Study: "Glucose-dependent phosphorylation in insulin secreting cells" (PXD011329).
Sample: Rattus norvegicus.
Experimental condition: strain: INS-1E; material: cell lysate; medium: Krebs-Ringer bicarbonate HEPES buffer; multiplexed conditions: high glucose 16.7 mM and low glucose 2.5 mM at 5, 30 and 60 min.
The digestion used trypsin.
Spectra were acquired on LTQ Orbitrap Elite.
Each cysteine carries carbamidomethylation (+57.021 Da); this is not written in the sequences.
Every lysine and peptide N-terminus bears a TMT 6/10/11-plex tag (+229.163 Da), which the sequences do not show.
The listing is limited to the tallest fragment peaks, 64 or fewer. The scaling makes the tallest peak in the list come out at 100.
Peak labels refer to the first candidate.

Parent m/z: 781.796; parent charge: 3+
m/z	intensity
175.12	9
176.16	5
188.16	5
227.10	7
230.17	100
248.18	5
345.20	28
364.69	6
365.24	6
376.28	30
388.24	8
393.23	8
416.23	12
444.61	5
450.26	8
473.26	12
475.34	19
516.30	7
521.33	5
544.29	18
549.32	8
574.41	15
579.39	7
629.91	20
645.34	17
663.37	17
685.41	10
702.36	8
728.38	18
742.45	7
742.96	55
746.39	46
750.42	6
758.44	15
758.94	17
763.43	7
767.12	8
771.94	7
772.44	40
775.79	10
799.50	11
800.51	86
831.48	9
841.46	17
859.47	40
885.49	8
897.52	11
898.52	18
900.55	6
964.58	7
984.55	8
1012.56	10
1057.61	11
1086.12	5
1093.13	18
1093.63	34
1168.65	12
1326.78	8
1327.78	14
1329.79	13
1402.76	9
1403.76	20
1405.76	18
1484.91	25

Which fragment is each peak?
m/z 227.10: PE internal
m/z 230.17: whole tag
m/z 345.20: b1
m/z 376.28: y1
m/z 388.24: a2
m/z 416.23: b2
m/z 473.26: b3
m/z 475.34: y2
m/z 516.30: a4
m/z 544.29: b4
m/z 574.41: y3
m/z 579.39: y6++
m/z 629.91: y7++
m/z 645.34: b5
m/z 685.41: PETK internal
m/z 728.38: b6-H2O
m/z 742.96: y9++
m/z 746.39: b6
m/z 763.43: b11-H2O++
m/z 772.44: b11++
m/z 775.79: precursor-H2O+++
m/z 799.50: y10++
m/z 800.51: y5
m/z 831.48: a7
m/z 841.46: b7-H2O
m/z 859.47: b7
m/z 885.49: b13++
m/z 900.55: y12++
m/z 964.58: y14++
m/z 984.55: b15++
m/z 1484.91: y9

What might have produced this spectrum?
DAGATTIPETKPEVVK (prob. 99%)

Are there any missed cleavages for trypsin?
No.

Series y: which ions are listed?
y1, y2, y3, y5, y6, y7, y9, y10, y12 and y14.

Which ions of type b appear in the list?
b1, b2, b3, b4, b5, b6, b7, b11, b13 and b15.